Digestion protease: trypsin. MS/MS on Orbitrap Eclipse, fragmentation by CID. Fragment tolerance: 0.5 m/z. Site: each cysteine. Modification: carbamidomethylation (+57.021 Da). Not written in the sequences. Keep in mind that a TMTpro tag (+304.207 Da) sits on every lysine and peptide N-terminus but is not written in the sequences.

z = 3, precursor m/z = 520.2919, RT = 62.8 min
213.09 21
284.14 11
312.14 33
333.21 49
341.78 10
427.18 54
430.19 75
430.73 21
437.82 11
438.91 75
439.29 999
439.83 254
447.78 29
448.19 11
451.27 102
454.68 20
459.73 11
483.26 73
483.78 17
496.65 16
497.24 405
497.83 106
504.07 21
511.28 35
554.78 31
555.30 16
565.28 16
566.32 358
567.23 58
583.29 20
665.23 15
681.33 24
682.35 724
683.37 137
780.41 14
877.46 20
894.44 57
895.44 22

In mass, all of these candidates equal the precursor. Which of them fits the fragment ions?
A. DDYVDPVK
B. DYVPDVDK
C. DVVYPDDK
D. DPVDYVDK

Option B.

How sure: 0.99
Assignments: y1 = 451.27; y2 = 566.32; y3++ = 333.21; y4 = 780.41; y5 = 877.46; y5++ = 439.29; b3 = 682.35; b5 = 894.44; b5++ = 447.78; b6++ = 497.24; b7++ = 554.78; y5-H2O++ = 430.19; y2 iso1 = 567.23; b3 iso1 = 683.37; b5 iso1 = 895.44